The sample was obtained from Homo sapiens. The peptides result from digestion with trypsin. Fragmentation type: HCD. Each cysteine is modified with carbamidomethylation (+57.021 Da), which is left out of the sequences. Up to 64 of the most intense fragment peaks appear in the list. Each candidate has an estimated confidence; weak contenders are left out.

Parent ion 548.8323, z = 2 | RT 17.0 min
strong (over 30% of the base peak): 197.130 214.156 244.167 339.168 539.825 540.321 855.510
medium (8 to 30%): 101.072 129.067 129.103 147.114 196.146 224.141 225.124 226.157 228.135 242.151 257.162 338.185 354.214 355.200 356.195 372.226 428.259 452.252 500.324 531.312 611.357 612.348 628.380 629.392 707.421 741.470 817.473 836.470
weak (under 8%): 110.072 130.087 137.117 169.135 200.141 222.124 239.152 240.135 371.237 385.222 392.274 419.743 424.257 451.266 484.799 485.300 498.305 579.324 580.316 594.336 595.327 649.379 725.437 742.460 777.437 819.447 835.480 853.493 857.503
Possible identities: {"QINLQKQPK": "near certain, 99%"}
Mods: none
Formula: C48H85N15O14
Monoisotopic mass: 1095.6400 Da
Precursor error: +9.1 ppm
Share of listed intensity explained: 78%
Species: Homo sapiens
Measured neutral mass: 1095.650 Da
Residues the ladder does not order: none
Explained peaks: a1 at 101.07; y1-H2O at 129.10; y1-NH3 at 130.09; y1 at 147.11; IN-CO internal at 200.14; a2 at 214.16; b2-H2O at 224.14; b2-NH3 at 225.12; y2-H2O at 226.16; IN internal at 228.14; b2 at 242.15; y2 at 244.17; QK internal at 257.16; b3-H2O at 338.19; b3-NH3 at 339.17; b6-H2O++ at 354.21; y3-NH3 at 355.20; b3 at 356.20; y6++ at 371.24; y3 at 372.23; QKQ internal at 385.22; y7-NH3++ at 419.74; y7++ at 428.26; b4-H2O at 451.27; b4-NH3 at 452.25; y8++ at 484.80; y8++ M+1 at 485.30; LQKQ internal at 498.31; y4 at 500.32; precursor-H2O++ at 539.83; precursor-NH3++ at 540.32; b5-H2O at 579.32; b5-NH3 at 580.32; y5-NH3 at 611.36; y5 at 628.38; b6-H2O at 707.42; b6 at 725.44; y6 at 741.47; b7-H2O at 835.48; b7-NH3 at 836.47; b7 at 853.49; y7 at 855.51